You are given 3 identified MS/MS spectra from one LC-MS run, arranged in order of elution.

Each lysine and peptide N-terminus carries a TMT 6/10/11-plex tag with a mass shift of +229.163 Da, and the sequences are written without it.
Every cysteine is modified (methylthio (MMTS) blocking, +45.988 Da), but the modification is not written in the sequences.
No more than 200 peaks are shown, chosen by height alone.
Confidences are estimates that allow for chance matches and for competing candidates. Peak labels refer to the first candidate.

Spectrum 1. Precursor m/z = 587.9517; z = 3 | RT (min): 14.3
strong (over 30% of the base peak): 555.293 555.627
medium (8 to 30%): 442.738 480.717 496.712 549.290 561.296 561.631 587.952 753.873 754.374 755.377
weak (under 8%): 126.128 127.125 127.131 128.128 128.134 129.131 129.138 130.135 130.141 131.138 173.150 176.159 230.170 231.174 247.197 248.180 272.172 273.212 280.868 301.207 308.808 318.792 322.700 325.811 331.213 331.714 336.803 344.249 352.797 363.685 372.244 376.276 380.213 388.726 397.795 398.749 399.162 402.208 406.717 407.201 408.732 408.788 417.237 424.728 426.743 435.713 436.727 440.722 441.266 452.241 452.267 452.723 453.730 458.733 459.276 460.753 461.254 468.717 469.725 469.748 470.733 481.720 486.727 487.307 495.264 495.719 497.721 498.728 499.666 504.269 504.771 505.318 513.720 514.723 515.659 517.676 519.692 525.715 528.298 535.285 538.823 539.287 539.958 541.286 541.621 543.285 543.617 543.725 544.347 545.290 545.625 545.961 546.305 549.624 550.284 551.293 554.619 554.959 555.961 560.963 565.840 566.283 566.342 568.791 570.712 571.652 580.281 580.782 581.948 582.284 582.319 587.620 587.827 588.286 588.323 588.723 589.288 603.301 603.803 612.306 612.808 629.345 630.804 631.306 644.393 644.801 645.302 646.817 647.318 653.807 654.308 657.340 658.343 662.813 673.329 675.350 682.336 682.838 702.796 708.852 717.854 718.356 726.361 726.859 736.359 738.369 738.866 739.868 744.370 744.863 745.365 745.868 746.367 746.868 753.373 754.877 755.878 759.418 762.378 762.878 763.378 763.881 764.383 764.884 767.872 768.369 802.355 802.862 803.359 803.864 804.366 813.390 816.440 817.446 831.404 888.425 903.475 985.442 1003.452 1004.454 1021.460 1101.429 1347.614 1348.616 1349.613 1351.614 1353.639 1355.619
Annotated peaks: 376.276 -> y(1); 505.318 -> y(2); 331.213 -> y(3)^2; 388.726 -> y(4)^2; 417.237 -> y(5)^2; 460.753 -> y(6)^2; 504.269 -> y(7)^2; 568.791 -> y(8)^2; 612.306 -> y(9)^2; 301.207 -> b(1); 372.244 -> b(2); 1101.429 -> b(9); 487.307 -> y(2)-H2O; 644.393 -> y(3)-NH3; 322.700 -> y(3)-NH3^2; 759.418 -> y(4)-NH3; 380.213 -> y(4)-NH3^2; 816.440 -> y(5)-NH3; 903.475 -> y(6)-NH3; 452.241 -> y(6)-NH3^2; 495.264 -> y(7)-H2O^2; 603.301 -> y(9)-H2O^2; 646.817 -> y(10)-H3PO4^2; 682.336 -> y(11)-H3PO4^2; 441.266 -> b(3)-H3PO4; 528.298 -> b(4)-H3PO4; 657.340 -> b(5)-H3PO4; 744.370 -> b(6)-H3PO4; 831.404 -> b(7)-H3PO4; 888.425 -> b(8)-H3PO4; 1003.452 -> b(9)-H3PO4; 580.281 -> b(10)-H3PO4^2; 644.801 -> b(11)-H3PO4^2; 273.212 -> a(1); 344.249 -> a(2); 555.293 -> precursor-H3PO4^3; 581.948 -> precursor-H2O^3; 587.952 -> precursor^3; 230.170 -> whole tag; 126.128 -> reporter; 127.125 -> reporter; 127.131 -> reporter; 128.128 -> reporter; 128.134 -> reporter; 129.131 -> reporter; 129.138 -> reporter; 130.135 -> reporter; 130.141 -> reporter; 131.138 -> reporter; 231.174 -> whole tag isotope; 331.714 -> y(3)^2 isotope; 461.254 -> y(6)^2 isotope; 504.771 -> y(7)^2 isotope; 555.627 -> precursor-H3PO4^3 isotope; 555.961 -> precursor-H3PO4^3 2nd isotope; 580.782 -> b(10)-H3PO4^2 isotope; 582.284 -> precursor-H2O^3 isotope; 588.286 -> precursor^3 isotope; 603.803 -> y(9)-H2O^2 isotope; 612.808 -> y(9)^2 isotope; 645.302 -> b(11)-H3PO4^2 isotope; 647.318 -> y(10)-H3PO4^2 isotope; 658.343 -> b(5)-H3PO4 isotope; 682.838 -> y(11)-H3PO4^2 isotope; 817.446 -> y(5)-NH3 isotope; 1004.454 -> b(9)-H3PO4 isotope
Top candidate: AAS[+79.9663]SESSGDREK (confidence 90%)
Taxon: Mus musculus | Measured neutral mass: 1760.833 Da

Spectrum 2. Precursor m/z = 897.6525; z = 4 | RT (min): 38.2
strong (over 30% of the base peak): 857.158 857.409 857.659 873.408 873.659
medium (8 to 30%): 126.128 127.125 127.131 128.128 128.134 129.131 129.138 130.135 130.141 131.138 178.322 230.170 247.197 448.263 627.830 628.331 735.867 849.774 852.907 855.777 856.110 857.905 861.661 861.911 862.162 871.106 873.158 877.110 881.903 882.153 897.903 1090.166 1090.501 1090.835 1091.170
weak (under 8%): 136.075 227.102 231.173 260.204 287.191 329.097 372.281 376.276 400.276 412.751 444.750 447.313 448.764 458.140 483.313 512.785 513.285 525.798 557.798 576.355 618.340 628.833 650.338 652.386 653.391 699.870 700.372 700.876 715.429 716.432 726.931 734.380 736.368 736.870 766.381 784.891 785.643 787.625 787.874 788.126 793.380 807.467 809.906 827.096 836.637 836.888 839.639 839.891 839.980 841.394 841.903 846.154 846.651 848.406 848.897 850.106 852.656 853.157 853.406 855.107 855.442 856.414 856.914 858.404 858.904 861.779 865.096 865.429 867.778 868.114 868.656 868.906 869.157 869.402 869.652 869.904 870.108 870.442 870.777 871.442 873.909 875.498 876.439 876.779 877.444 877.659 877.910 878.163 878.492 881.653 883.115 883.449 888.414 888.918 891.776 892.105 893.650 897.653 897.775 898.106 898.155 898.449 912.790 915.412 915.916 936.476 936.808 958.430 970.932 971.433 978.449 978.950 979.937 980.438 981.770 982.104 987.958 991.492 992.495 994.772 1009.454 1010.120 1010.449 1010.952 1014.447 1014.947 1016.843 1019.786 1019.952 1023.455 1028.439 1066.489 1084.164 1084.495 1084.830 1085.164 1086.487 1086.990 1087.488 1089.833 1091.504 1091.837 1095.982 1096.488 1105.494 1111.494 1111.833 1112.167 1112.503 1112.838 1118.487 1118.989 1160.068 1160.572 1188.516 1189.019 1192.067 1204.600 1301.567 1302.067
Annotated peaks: 376.276 -> y(1); 447.313 -> y(2); 576.355 -> y(3); 448.263 -> y(5)^2; 512.785 -> y(6)^2; 627.830 -> y(8)^2; 735.867 -> y(10)^2; 793.380 -> y(11)^2; 915.412 -> y(13)^2; 979.937 -> y(14)^2; 287.191 -> b(1); 400.276 -> b(2); 444.750 -> b(7)^2; 557.798 -> b(9)^2; 650.338 -> b(11)^2; 715.429 -> y(4)-NH3; 848.897 -> y(12)-H2O^2; 970.932 -> y(14)-H2O^2; 1095.982 -> y(16)-H3PO4^2; 1188.516 -> y(18)-H3PO4^2; 1301.567 -> y(20)-H3PO4^2; 483.313 -> b(3)-CH4SO; 766.381 -> b(13)-H3PO4^2; 888.414 -> b(15)-H3PO4^2; 1118.487 -> b(19)-H3PO4^2; 372.281 -> a(2); 873.158 -> precursor-H3PO4^4; 881.653 -> precursor-CH4SO^4; 897.653 -> precursor^4; 136.075 -> immonium Y; 230.170 -> whole tag; 126.128 -> reporter; 127.125 -> reporter; 127.131 -> reporter; 128.128 -> reporter; 128.134 -> reporter; 129.131 -> reporter; 129.138 -> reporter; 130.135 -> reporter; 130.141 -> reporter; 131.138 -> reporter; 231.173 -> whole tag isotope; 448.764 -> y(5)^2 isotope; 513.285 -> y(6)^2 isotope; 628.331 -> y(8)^2 isotope; 628.833 -> y(8)^2 2nd isotope; 716.432 -> y(4)-NH3 isotope; 736.368 -> y(10)^2 isotope; 736.870 -> y(10)^2 2nd isotope; 873.408 -> precursor-H3PO4^4 isotope; 873.659 -> precursor-H3PO4^4 2nd isotope; 873.909 -> precursor-H3PO4^4 3rd isotope; 881.903 -> precursor-CH4SO^4 isotope; 882.153 -> precursor-CH4SO^4 2nd isotope; 888.918 -> b(15)-H3PO4^2 isotope; 897.903 -> precursor^4 isotope; 898.155 -> precursor^4 2nd isotope; 915.916 -> y(13)^2 isotope; 971.433 -> y(14)-H2O^2 isotope; 980.438 -> y(14)^2 isotope; 1096.488 -> y(16)-H3PO4^2 isotope; 1118.989 -> b(19)-H3PO4^2 isotope; 1189.019 -> y(18)-H3PO4^2 isotope; 1302.067 -> y(20)-H3PO4^2 isotope
Top candidate: GLM[+15.9949]AGGRPEGQYS[+79.9663]EDEDTDTEEYREAK (confidence 99%)
Taxon: Mus musculus | Measured neutral mass: 3586.581 Da

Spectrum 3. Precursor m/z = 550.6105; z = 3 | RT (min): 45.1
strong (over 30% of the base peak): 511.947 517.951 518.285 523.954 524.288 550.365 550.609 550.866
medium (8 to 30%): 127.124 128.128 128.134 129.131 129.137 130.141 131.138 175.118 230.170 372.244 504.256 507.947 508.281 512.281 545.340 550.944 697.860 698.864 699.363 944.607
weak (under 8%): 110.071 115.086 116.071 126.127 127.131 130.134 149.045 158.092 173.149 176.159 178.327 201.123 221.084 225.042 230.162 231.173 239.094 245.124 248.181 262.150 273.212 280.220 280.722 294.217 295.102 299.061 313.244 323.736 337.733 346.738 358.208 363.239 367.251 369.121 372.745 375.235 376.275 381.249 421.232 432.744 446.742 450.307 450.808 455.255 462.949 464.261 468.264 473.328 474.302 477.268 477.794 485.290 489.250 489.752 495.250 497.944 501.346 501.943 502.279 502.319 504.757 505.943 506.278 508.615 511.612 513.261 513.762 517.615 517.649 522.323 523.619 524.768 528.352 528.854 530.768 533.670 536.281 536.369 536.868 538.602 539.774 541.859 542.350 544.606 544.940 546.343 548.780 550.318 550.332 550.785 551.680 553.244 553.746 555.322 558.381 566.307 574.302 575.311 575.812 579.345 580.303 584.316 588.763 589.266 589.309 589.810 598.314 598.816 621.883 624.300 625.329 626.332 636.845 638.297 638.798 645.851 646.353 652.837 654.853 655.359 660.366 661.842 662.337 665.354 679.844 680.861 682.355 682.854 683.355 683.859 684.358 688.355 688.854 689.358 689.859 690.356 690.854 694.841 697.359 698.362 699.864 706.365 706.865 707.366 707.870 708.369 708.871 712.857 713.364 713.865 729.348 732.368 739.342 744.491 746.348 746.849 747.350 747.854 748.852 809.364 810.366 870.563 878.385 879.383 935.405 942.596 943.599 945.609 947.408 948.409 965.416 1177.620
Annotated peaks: 175.118 -> y(1); 262.150 -> y(2); 375.235 -> y(3); 474.302 -> y(4); 545.340 -> y(5); 660.366 -> y(6); 809.364 -> y(7); 294.217 -> b(1)^2; 337.733 -> b(2)^2; 421.232 -> b(3)^2; 553.244 -> b(5)^2; 588.763 -> b(6)^2; 638.297 -> b(7)^2; 694.841 -> b(8)^2; 158.092 -> y(1)-NH3; 245.124 -> y(2)-NH3; 358.208 -> y(3)-NH3; 878.385 -> y(8)-H3PO4; 965.416 -> y(9)-H3PO4; 372.244 -> b(3)-H3PO4^2; 446.742 -> b(4)-H3PO4^2; 504.256 -> b(5)-H3PO4^2; 539.774 -> b(6)-H3PO4^2; 1177.620 -> b(7)-H3PO4; 589.309 -> b(7)-H3PO4^2; 645.851 -> b(8)-H3PO4^2; 729.348 -> b(9)-H2O^2; 517.951 -> precursor-H3PO4^3; 544.606 -> precursor-H2O^3; 550.609 -> precursor^3; 201.123 -> int LS; 230.170 -> whole tag; 126.127 -> reporter; 127.124 -> reporter; 127.131 -> reporter; 128.128 -> reporter; 128.134 -> reporter; 129.131 -> reporter; 129.137 -> reporter; 130.134 -> reporter; 130.141 -> reporter; 131.138 -> reporter; 231.173 -> whole tag isotope; 372.745 -> b(3)-H3PO4^2 isotope; 504.757 -> b(5)-H3PO4^2 isotope; 518.285 -> precursor-H3PO4^3 isotope; 544.940 -> precursor-H2O^3 isotope; 546.343 -> y(5) isotope; 550.944 -> precursor^3 isotope; 553.746 -> b(5)^2 isotope; 589.266 -> b(6)^2 isotope; 589.810 -> b(7)-H3PO4^2 isotope; 638.798 -> b(7)^2 isotope; 646.353 -> b(8)-H3PO4^2 isotope; 810.366 -> y(7) isotope; 879.383 -> y(8)-H3PO4 isotope
Top candidate: KSS[+79.9663]CDAVLSR (confidence 95%)
Taxon: Mus musculus | Measured neutral mass: 1648.810 Da

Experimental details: Source species: Mus musculus. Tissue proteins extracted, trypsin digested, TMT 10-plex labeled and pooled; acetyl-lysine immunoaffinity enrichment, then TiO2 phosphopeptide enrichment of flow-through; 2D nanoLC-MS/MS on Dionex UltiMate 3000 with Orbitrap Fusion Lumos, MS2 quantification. The sample: strain: C57BL/6J; material: quadriceps muscle; extract: TiO2 phosphopeptide enrichment (acetyl-lysine flow-through); sex: male; mixed groups: young, aged, aged + Corylin, pooled reference. Proteolytic enzyme: trypsin. Instrument of acquisition: Orbitrap Fusion Lumos.